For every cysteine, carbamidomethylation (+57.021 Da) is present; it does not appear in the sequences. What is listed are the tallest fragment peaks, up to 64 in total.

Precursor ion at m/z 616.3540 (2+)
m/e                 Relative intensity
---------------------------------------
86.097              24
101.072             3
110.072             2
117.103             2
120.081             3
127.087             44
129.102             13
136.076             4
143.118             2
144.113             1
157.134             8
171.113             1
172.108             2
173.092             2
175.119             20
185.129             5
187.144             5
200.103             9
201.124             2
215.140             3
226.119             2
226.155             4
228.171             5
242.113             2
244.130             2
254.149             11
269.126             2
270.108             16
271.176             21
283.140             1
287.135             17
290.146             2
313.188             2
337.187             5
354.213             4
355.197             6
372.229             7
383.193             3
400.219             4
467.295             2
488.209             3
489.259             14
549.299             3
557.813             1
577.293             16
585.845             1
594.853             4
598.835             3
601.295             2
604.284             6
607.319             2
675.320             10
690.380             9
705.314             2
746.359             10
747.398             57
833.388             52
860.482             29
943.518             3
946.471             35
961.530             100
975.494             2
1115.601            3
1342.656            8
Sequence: VK(carb)TLGLSSIDR, very likely
Modifications: carbamylation on K2 | Precursor error: +0.2 ppm | Matched intensity: 50% | Cleavages seen: 7 of 10 | From protein: Carbamoyl phosphate synthase large chain (carB, P38100) | Observed mass: 1230.693 Da
Assigned peaks:
immonium L/I	86.097
LG-CO internal	143.118
LG internal	171.113
y_1	175.119
TL-CO internal	187.144
LS internal	201.124
TL internal	215.140
b_2-NH3	254.149
b_2	271.176
y_2	290.146
b_3-H2O	354.213
b_3-NH3	355.197
b_4-H2O	467.295
y_10-H2O 2+	557.813
y_5	577.293
y_6	690.380
y_7	747.398
y_8	860.482
y_9-H2O	943.518
y_9	961.530
y_10-NH3	1115.601

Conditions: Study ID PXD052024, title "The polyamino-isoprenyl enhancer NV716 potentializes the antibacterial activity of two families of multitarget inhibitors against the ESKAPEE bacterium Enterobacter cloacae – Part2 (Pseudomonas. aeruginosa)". Species sampled: Pseudomonas aeruginosa BWHPSA046. Sample details: strain: PAO1; material: total cell lysate; extract: streptavidin enrichment of desthiobiotin-clicked proteins. Digestion: trypsin. The measurements were made on Q Exactive Plus. Fragment peaks have been charge-reduced to 1+ wherever their charge could be determined.